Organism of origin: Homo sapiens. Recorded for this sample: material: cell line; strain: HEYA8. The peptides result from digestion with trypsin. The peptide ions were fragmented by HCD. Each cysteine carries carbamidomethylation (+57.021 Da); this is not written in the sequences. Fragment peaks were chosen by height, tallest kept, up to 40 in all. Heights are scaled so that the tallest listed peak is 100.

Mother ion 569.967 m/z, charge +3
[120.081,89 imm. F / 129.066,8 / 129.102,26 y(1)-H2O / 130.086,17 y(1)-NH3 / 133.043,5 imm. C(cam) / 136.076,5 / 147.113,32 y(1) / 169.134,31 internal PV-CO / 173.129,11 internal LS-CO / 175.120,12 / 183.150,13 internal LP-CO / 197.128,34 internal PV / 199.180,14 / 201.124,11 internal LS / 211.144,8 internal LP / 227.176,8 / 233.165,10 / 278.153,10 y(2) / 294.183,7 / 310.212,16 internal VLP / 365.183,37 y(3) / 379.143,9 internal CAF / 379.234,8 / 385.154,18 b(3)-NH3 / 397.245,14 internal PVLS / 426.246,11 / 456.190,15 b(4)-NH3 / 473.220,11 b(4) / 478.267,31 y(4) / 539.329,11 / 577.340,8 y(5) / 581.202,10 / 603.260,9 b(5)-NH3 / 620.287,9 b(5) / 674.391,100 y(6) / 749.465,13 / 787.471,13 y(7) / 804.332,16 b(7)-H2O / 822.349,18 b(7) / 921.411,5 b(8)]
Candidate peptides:
#1 QICAFSDVLPVLSMK (firm, 99%)
Modified residues: only the fixed ones | Calculated monoisotopic mass: 1706.8736 Da | Matched intensity: 84% | Protein match: Protein AAR2 homolog (AAR2, Q9Y312) | Residues: 154-168 | Observed mass: 1706.879 Da | Order not shown by the fragments: Q1-A4, S6-D7